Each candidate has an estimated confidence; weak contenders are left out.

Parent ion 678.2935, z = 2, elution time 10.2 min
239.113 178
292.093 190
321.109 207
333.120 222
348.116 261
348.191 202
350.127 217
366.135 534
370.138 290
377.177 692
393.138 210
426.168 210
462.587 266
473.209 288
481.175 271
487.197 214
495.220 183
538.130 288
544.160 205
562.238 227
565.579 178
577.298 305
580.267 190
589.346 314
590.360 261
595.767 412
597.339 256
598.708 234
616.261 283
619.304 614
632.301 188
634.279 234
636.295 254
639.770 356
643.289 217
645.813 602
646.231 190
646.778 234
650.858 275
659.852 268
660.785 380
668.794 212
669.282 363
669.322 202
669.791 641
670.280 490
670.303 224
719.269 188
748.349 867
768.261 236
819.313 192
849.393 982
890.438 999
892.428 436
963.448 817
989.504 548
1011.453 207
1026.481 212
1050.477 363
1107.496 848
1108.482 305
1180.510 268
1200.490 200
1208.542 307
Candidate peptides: {"M(ox)TGSNTEEIDSR": "secure"}
Modifications: oxidation on M1 | Precursor mass error: +4.0 ppm | Intensity explained: 35% | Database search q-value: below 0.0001 | From protein: Oxidation resistance protein 1 (OXR1, Q8N573) | Position in protein: 304-315 | Neutral mass: 1354.572 Da
Fragment matches: y3 +DSR at 377.177 | y5 +EI at 619.304 | y6 +E at 748.349 | y7 +T at 849.393 | y8 +N at 963.448 | y9 +S at 1050.477 | y10 +G at 1107.496 | y11 +T at 1208.542 | b4 at 393.138 | y8-H2O²⁺ at 473.209 | y11-H2O²⁺ at 595.767 | b7-H2O at 719.269 | parent-H2O²⁺ at 669.282 | parent-NH3²⁺ at 669.791

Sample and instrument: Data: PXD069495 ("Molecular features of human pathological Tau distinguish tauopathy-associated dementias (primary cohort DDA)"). Derived from Homo sapiens. Experimental condition: material: cerebral cortex; clinical group: chronic traumatic encephalopathy; extract: sarkosyl-insoluble fraction. Protein cleavage by trypsin. Which instrument? timsTOF Pro.